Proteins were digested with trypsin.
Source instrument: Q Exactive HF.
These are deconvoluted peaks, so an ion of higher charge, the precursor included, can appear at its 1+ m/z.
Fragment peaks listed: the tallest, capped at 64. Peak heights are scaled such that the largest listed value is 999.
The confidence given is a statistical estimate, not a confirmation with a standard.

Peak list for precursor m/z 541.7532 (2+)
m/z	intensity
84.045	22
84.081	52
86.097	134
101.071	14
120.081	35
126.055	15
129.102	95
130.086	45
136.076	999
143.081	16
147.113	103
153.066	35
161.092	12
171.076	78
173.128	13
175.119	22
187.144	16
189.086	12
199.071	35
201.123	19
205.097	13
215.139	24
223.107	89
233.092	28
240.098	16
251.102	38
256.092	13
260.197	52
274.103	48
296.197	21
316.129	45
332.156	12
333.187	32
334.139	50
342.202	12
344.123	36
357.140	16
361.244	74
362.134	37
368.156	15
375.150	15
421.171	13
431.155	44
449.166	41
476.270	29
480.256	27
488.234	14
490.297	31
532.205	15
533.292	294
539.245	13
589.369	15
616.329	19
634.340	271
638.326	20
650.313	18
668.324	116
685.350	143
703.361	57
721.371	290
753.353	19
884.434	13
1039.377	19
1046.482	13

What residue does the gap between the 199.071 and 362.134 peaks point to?
The gap amounts to 163.063; the matching residue is tyrosine (Y) at residue mass 163.063.

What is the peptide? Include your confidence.
[Gln->pyro-Glu]-QSYSTGDTLK (confident)

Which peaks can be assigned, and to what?
a(1) at 84.045; K-NH3 immonium at 84.081; L/I immonium at 86.097; Q immonium at 101.071; y(1)-H2O at 129.102; y(1)-NH3 at 130.086; Y immonium at 136.076; y(1) at 147.113; ST-CO internal at 161.092; a(2) at 171.076; TL-CO internal at 187.144; ST internal at 189.086; b(2) at 199.071; TL internal at 215.139; SY-CO internal at 223.107; SY-H2O internal at 233.092; SY internal at 251.102; TGD-H2O internal at 256.092; y(2) at 260.197; TGD internal at 274.103; a(3) at 334.139; b(3)-H2O at 344.123; y(3) at 361.244; b(3) at 362.134; TGDT internal at 375.150; a(4) at 421.171; b(4)-H2O at 431.155; b(4) at 449.166; y(4) at 476.270; b(5)-H2O at 532.205; y(5) at 533.292; y(6)-H2O at 616.329; y(6) at 634.340; y(7)-H2O at 703.361; y(7) at 721.371; y(8) at 884.434

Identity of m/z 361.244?
m/z 361.244, ion y(3), the last 3 residues (TLK), charge 1+.

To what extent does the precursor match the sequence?
Calculation gives m/z 541.7537, hence an error of -0.9 ppm.

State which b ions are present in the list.
b2, b3 and b4.

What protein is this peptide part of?
PEFG-CTERM sorting domain-containing protein (NCAV_1497, A0A2K5ASP3), residues 39 to 48.